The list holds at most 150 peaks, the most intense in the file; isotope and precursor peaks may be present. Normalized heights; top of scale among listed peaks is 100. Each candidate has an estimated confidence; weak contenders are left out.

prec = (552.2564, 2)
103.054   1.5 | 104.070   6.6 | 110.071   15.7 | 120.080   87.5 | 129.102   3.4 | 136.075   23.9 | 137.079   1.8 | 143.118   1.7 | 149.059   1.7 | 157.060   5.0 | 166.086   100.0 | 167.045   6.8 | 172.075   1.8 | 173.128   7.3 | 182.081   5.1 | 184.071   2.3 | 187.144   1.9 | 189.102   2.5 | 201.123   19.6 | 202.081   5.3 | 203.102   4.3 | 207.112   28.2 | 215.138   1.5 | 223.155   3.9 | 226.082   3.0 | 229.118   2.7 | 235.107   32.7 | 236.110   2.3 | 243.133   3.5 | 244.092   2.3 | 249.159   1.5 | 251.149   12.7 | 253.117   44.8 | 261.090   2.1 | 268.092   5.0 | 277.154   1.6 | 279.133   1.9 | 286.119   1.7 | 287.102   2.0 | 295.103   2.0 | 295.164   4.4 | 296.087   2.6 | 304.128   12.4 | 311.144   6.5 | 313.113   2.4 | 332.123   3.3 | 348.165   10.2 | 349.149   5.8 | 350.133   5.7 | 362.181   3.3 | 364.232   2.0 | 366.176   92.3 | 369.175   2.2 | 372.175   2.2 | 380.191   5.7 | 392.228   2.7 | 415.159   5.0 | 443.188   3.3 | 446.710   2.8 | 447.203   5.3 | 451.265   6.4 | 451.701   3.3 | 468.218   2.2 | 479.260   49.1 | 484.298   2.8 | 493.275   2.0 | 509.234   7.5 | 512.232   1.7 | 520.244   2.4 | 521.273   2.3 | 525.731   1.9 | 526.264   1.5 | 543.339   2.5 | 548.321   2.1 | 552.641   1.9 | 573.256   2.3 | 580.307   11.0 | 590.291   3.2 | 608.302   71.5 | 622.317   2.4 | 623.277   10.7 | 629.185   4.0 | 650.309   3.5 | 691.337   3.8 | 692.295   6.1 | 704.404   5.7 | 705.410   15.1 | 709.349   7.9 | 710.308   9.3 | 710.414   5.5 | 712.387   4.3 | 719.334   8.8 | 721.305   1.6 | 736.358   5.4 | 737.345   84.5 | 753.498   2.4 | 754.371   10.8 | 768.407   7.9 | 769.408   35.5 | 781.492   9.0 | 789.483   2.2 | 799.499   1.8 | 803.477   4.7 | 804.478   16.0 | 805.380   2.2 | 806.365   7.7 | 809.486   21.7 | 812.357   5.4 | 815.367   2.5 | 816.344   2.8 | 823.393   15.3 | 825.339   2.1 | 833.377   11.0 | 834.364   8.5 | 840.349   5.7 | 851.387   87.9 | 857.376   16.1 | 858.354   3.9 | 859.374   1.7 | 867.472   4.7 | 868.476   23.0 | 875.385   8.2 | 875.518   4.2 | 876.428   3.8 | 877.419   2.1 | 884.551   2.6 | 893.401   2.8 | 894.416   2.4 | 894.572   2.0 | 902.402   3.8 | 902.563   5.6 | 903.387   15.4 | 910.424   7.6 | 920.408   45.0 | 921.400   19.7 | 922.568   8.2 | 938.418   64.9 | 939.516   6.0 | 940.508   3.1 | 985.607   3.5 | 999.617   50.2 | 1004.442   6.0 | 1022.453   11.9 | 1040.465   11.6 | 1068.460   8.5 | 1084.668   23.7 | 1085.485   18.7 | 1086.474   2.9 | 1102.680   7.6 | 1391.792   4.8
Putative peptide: DLHLEENSF
How sure: 0.99
Error: +4.7 ppm | Measured neutral mass: 1102.498 Da
Fragment matches: 166.086 y1, 253.117 y2, 875.385 y7, 229.118 b2, 366.176 b3, 479.260 b4, 608.302 b5, 737.345 b6, 369.175 b6++, 851.387 b7, 938.418 b8, 235.107 y2-H2O, 349.149 y3-H2O, 350.133 y3-NH3, 721.305 y6-NH3, 857.376 y7-H2O, 858.354 y7-NH3, 348.165 b3-H2O, 590.291 b5-H2O, 719.334 b6-H2O, 833.377 b7-H2O, 834.364 b7-NH3, 920.408 b8-H2O, 921.400 b8-NH3, 201.123 a2, 451.265 a4, 580.307 a5, 709.349 a6, 823.393 a7, 910.424 a8, 184.071 NS-H2O internal, 202.081 NS internal, 215.138 LE-CO internal, 223.155 LH-CO internal, 226.082 EN-H2O internal, 243.133 LE internal, 244.092 EN internal, 251.149 LH internal, 362.181 HLE-H2O internal, 364.232 LHL internal, 372.175 LEE internal, 380.191 HLE internal, 493.275 LHLE internal, 509.234 HLEE internal, 110.071 immonium H, 120.080 immonium F, 236.110 y2-H2O M+1

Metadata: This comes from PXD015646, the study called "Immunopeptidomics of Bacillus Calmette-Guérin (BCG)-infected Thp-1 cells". Sample details: organism: Homo sapiens infected with Mycobacterium bovis BCG; strain: THP-1; material: macrophage-like cells (PMA-differentiated); treatment: infection with BCG-GFP; extract: HLA class I-bound peptides (W6/32 immunoprecipitation); fraction: pooled odd HPLC fractions. Keep in mind that nobody digested this sample with a protease before measuring it. What were the spectra measured on? Orbitrap Fusion Lumos.